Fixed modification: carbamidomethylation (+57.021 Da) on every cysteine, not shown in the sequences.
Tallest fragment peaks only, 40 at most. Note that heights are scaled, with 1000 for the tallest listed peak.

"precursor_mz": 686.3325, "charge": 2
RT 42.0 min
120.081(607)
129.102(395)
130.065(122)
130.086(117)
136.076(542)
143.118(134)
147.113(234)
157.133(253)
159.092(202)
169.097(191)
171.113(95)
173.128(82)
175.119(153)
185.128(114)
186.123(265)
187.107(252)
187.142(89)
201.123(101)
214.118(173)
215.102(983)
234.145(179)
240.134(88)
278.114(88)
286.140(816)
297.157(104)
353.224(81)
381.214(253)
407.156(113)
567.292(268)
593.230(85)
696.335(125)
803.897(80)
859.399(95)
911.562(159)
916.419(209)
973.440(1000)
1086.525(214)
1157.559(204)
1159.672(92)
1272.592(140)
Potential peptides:
  VDALGGYEWFSK: 0.99
Mods: none
Elemental formula: C65H90N14O19
Mass error: -0.2 ppm
Share of listed intensity explained: 80%
Cleavages seen: 11 of 11
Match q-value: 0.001
Order not fixed by the main ion series: none
Fragment matches: {"147.11": "y1 +K", "234.15": "y2 +S", "381.21": "y3 +F", "567.29": "y4 +W", "696.34": "y5 +E", "859.40": "y6 +Y", "916.42": "y7 +G", "973.44": "y8 +G", "1086.53": "y9 +L", "1157.56": "y10 +A", "1272.59": "y11 +D", "215.10": "b2 +VD", "286.14": "b3 +A", "129.10": "y1-H2O", "130.09": "y1-NH3", "187.11": "a2", "143.12": "LG-CO internal", "157.13": "AL-CO internal", "171.11": "LG internal", "185.13": "AL internal", "278.11": "GGY internal", "407.16": "GGYE internal", "120.08": "immonium F", "136.08": "immonium Y", "159.09": "immonium W"}

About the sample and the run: enzyme=trypsin. Fragmentation was carried out by HCD, with Q Exactive HF as the instrument.